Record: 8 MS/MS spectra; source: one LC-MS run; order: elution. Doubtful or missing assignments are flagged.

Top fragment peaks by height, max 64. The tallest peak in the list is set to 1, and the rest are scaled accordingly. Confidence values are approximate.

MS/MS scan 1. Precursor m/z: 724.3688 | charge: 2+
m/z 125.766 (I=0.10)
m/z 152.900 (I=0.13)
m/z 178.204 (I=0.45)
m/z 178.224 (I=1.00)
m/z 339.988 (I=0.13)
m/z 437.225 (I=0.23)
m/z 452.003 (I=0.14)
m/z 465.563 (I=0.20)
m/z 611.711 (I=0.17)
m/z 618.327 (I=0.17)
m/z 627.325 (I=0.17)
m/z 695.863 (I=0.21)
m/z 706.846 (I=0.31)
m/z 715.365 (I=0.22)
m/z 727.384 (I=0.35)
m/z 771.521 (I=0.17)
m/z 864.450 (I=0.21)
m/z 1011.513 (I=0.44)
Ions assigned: 727.384 [y7]; 864.450 [y8]; 1011.513 [y9]; 627.325 [y10^2]; 695.863 [y11^2]; 437.225 [b3]; 618.327 [y10-H2O^2]; 715.365 [p-H2O^2]
First choice: GHK(+114.04)FHHTIGGSR
Certainty: high
Alternatives: none found
Elemental formula: C62H94N24O17
Precursor error: +0.1 ppm
Residues the ladder does not order: H6-R12

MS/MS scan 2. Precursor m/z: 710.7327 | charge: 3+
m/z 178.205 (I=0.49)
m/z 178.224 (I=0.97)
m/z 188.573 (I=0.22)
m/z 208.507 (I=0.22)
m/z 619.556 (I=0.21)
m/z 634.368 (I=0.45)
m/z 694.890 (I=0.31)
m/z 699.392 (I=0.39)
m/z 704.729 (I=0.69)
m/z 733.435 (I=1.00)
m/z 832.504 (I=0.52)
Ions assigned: 634.368 [y5]; 733.435 [y6]; 832.504 [y7]; 694.890 [y12^2]; 704.729 [p-H2O^3]
First choice: ELEK(+114.04)KFSGKHVVFIAQR
Certainty: low
Alternatives: ELEKK(+114.04)FSGKHVVFIAQR (low); ELEKKFSGK(+114.04)HVVFIAQR (very low)
The site of the modification is ambiguous.

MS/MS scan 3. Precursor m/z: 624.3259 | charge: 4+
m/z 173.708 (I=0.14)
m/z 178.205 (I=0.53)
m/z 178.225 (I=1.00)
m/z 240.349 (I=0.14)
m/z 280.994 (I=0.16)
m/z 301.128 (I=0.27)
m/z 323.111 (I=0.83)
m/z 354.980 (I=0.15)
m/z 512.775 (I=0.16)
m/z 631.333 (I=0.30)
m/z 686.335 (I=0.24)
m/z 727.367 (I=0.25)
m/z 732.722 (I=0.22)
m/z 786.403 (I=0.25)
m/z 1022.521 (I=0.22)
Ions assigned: 631.333 [y6]; 727.367 [y13^2]; 786.403 [y22^3]; 301.128 [b2]
First choice: HYGGLTGLNKAETAAK(+114.04)HGEAQVK
Certainty: low
Alternatives: HYGGLTGLNK(+114.04)AETAAKHGEAQVK (very low)
The site of the modification is ambiguous.

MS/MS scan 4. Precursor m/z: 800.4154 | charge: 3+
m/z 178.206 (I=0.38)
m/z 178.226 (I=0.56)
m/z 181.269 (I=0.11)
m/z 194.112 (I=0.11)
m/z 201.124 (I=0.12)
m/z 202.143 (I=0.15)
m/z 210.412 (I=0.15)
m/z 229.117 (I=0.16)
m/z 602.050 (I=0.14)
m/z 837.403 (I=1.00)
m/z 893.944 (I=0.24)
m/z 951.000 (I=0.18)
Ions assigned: 837.403 [y13^2]; 893.944 [y14^2]; 229.117 [b2]; 201.124 [a2]
First choice: EVVATLLPSAK(+114.04)EQQKEEEEK
Certainty: very low
Alternatives: EVVATLLPSAKEQQK(+114.04)EEEEK (very low)
The site of the modification is ambiguous.

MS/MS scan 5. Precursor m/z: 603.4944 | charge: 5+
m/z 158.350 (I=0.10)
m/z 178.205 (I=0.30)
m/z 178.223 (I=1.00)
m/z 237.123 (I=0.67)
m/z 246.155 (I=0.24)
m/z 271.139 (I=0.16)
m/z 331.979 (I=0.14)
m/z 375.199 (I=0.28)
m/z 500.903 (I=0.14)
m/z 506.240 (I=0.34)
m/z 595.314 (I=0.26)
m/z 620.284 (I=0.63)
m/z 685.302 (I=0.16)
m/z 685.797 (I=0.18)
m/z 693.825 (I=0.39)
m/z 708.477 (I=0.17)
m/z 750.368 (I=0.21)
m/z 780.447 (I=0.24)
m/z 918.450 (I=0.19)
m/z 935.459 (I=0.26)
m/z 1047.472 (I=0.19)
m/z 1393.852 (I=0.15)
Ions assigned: 246.155 [y2]; 375.199 [y3]; 506.240 [y4]; 620.284 [y5]; 918.450 [y8]; 693.825 [b12^2]; 685.302 [b12-NH3^2]; 237.123 [a2]
First choice: TYEEGLKHEANNPQLK(+114.04)EGLQNMEAR
Certainty: moderate
Alternatives: TYEEGLK(+114.04)HEANNPQLKEGLQNMEAR (very low)
The site of the modification is ambiguous.

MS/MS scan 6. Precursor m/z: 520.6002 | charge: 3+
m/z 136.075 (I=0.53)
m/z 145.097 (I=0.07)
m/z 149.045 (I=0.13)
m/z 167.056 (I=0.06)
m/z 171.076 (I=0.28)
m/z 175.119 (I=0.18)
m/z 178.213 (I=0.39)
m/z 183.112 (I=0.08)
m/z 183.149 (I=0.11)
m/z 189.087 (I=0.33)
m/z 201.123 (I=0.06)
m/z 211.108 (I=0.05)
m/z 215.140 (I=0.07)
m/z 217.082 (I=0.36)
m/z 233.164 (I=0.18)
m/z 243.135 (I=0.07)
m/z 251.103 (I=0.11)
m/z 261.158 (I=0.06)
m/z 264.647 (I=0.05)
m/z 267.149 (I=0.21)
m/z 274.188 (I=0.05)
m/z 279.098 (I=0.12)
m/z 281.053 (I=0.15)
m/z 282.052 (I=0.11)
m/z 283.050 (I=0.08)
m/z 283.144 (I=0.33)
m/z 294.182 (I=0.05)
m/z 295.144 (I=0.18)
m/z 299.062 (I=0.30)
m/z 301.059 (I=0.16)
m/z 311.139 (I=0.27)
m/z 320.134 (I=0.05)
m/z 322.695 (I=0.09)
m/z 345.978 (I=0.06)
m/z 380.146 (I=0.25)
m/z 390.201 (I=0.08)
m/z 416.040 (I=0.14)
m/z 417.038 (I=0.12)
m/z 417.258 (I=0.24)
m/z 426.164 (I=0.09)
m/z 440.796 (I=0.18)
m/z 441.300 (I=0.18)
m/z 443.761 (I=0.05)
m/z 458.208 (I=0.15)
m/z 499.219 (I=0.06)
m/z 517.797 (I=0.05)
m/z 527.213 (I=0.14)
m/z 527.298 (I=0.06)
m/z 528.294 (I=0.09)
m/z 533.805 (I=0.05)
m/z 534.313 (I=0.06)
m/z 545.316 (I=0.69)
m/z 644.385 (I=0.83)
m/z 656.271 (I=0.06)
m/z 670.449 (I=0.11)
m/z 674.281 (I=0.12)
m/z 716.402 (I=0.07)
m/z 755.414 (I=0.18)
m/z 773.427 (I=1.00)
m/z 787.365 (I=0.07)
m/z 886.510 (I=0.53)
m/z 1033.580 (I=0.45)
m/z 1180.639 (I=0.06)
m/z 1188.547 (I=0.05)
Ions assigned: 175.119 [y1]; 417.258 [y2]; 545.316 [y3]; 644.385 [y4]; 322.695 [y4^2]; 773.427 [y5]; 886.510 [y6]; 443.761 [y6^2]; 1033.580 [y7]; 1180.639 [y8]; 217.082 [b2]; 380.146 [b3]; 527.213 [b4]; 674.281 [b5]; 787.365 [b6]; 528.294 [y3-NH3]; 264.647 [y3-NH3^2]; 755.414 [y5-H2O]; 656.271 [b5-H2O]; 189.087 [a2]; 499.219 [a4]; 215.140 [internal LE-CO]; 233.164 [internal FL-CO]; 243.135 [internal LE]; 251.103 [internal DY-CO]; 261.158 [internal FL]; 267.149 [internal FF-CO]; 279.098 [internal DY]; 283.144 [internal YF-CO]; 295.144 [internal FF]; 311.139 [internal YF]; 390.201 [internal FLE]; 426.164 [internal DYF]; 458.208 [internal YFF]; 136.075 [Y immonium]
First choice: TDYFFLEVQK(+114.04)R
Certainty: very high
Alternatives: none found
Elemental formula: C72H106N18O21
Precursor error: +0.5 ppm
Residues the ladder does not order: T1-D2

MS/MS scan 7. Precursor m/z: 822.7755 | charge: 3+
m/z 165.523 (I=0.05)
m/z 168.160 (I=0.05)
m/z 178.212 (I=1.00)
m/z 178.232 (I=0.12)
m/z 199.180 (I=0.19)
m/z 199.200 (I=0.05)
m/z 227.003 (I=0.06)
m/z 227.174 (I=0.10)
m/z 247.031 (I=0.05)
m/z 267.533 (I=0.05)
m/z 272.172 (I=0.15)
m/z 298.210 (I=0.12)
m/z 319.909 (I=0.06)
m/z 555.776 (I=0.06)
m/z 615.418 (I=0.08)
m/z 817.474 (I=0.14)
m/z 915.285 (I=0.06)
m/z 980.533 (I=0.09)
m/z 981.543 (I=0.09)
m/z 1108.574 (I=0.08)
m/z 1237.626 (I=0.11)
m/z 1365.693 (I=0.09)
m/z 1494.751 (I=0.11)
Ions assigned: 615.418 [y4]; 817.474 [y6]; 980.533 [y7]; 1237.626 [y9]; 1365.693 [y10]; 1494.751 [y11]; 227.174 [b2]; 298.210 [b3]; 199.180 [a2]; 981.543 [y7 13C]
First choice: LLAIVADLYEQEQYSDLK(+114.04)IK
Certainty: high
Alternatives: none found
Elemental formula: C112H180N26O36
Precursor error: -0.3 ppm
Residues the ladder does not order: I4-Y9, E12-Q13, S15-D16, L17-K20

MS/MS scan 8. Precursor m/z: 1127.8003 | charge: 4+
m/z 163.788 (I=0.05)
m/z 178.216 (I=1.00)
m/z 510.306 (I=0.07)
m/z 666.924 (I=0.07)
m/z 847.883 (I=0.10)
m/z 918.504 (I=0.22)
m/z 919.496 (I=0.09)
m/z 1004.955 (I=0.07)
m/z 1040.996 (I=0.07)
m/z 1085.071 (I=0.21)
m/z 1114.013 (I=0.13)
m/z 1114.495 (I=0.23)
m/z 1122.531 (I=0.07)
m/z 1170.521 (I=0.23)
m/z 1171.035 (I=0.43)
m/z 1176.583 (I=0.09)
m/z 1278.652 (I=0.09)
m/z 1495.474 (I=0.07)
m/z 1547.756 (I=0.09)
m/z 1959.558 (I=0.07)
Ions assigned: 918.504 [y8]; 1176.583 [y10]; 1085.071 [y18^2]; 1170.521 [b22^2]; 510.306 [internal PGLK(+114.04)]
First choice: GSDPSTHQRPPSEMADFLSDAIPGLK(+114.04)INQQEEPGFEVITR
Certainty: low
Alternatives: none found

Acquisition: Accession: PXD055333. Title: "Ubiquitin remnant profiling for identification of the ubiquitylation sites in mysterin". The sample is from Homo sapiens. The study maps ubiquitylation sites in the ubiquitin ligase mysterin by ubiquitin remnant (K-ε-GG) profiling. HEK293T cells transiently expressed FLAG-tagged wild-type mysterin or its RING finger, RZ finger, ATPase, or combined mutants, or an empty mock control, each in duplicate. The sample: strain: HEK293T; material: cells; genotype: mysterin ATPase mutant (K2426A/K2775A) overexpression; extract: K-ε-GG ubiquitin remnant peptide enrichment. Enzyme used for proteolysis: trypsin. Fragmentation by HCD; spectra measured on Orbitrap Fusion Lumos.